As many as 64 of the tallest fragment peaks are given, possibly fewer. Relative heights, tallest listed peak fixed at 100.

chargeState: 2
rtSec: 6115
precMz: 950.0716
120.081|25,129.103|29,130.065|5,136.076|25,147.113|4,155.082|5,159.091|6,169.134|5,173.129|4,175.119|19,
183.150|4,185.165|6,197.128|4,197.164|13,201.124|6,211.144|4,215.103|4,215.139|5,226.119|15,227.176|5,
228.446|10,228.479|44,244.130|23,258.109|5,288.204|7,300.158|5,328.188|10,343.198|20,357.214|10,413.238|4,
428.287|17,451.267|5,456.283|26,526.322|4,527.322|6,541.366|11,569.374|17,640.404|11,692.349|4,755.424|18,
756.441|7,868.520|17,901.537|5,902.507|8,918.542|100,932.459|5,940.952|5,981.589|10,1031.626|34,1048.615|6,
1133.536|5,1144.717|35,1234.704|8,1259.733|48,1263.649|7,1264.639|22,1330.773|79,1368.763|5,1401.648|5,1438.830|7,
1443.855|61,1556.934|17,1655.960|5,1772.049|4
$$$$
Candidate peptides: {"KDVILADLLPSLAVYLR": 0.99}
Modifications: none
Chemical formula: C89H151N21O24
Monoisotopic mass: 1898.1241 Da
Mass error: +2.4 ppm
Matched intensity: 65%
Bond coverage: 11 of 16
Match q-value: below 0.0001
Protein match: Dehydrogenase/reductase SDR family member 7B (DHRS7B, Q6IAN0)
Organism: Homo sapiens
Precursor neutral mass: 1898.129 Da
Order not fixed by the main ion series: K1-D2, P10-V14
Annotated peaks: y1 +R at 175.119; y2 +L at 288.204; y3 +Y at 451.267; y8 at 918.542; y9 +L at 1031.626; y10 +L at 1144.717; y11 +D at 1259.733; y12 +A at 1330.773; y13 +L at 1443.855; y14 +I at 1556.934; b2 +KD at 244.130; b3 +V at 343.198; b4 +I at 456.283; b6 +LA at 640.404; b7 +D at 755.424; b8 +L at 868.520; b2-H2O at 226.119; a4 at 428.287; int. SL-CO at 173.129; int. LP-CO at 183.150; int. SL at 201.124; int. LP at 211.144; int. DV at 215.103; int. IL at 227.176; int. LAD at 300.158; int. DVI at 328.188; int. ILAD at 413.238; Imm-Y at 136.076

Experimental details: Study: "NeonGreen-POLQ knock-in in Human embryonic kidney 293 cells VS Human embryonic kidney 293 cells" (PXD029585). The sample under study is from Homo sapiens. The sample: strain: HEK-293T; material: nuclear extract; extract: mNeonGreen-Trap immunoprecipitation. The proteins had been digested by trypsin. Instrument: Orbitrap Exploris 480 (fragmentation by HCD).